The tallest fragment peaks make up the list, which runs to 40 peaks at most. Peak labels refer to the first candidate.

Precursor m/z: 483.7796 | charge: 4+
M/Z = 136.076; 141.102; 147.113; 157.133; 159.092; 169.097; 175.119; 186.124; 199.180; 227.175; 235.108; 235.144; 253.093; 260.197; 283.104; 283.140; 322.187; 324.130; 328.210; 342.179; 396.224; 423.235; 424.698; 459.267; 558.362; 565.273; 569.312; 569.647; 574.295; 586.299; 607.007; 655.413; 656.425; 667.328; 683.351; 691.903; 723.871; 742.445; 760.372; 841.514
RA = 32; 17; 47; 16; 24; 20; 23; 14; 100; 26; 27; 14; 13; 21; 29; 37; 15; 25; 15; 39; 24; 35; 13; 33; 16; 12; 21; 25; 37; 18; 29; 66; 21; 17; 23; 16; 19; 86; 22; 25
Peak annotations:
y1+ +K: 147.113
y2+ +I: 260.197
y5+ +GQL: 558.362
y6+ +P: 655.413
y6++: 328.210
y7+ +S: 742.445
y8+ +V: 841.514
y13++: 691.903
y16+++ +ADH: 569.312
y17+++ +L: 607.007
b2+ +IL: 227.175
b8++: 396.224
a2+: 199.180
internal DH: 253.093
internal PGQ: 283.140
internal ADH: 324.130
y16+++ M+1: 569.647
Putative peptide: ILADHAGLDK(+57.02)VSPGQLIK (prob. 60%); ILADHAGLD(+57.02)KVSPGQLIK (prob. 10%); another sequence or form (prob. 30%)
The fragments leave the site open.
Neutral mass: 1931.089 Da

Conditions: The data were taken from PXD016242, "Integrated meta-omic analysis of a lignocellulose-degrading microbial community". Recorded for this sample: organism: SEM1b microbial consortium (Ruminiclostridium thermocellum, Coprothermobacter proteolyticus, Methanothermobacter thermautotrophicus and others); material: cells from culture; medium: spruce cellulose medium; time: 23 h. Enzyme: trypsin. Instrument = Q Exactive; fragmentation = HCD.